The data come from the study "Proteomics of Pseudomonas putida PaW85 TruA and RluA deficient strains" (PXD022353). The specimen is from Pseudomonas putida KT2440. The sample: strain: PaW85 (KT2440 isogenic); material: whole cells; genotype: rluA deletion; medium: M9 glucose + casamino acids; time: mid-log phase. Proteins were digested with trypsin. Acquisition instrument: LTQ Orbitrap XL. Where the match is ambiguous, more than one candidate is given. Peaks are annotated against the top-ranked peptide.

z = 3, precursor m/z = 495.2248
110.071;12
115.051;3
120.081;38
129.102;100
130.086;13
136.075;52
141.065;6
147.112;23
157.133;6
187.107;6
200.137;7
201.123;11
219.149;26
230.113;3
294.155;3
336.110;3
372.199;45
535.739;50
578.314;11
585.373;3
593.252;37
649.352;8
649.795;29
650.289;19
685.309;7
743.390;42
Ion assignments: 147.112 is y1 +K, 535.739 is y7(2+), 593.252 is y8(2+) +D, 649.795 is y9(2+) +L, 685.309 is y10(2+) +A, 115.051 is b2 +GG, 129.102 is y1-18, 130.086 is y1-17, 136.075 is imm(Y)
Assignment: GGALDYREWC(cam)EK 0.90
Theoretical neutral mass: 1482.6562 Da
Mass error: -2.4 ppm
Matched intensity: 56%
Protein: 3-octaprenyl-4-hydroxybenzoate carboxy-lyase (ubiD, Q88CG8)
Precursor neutral mass: 1482.653 Da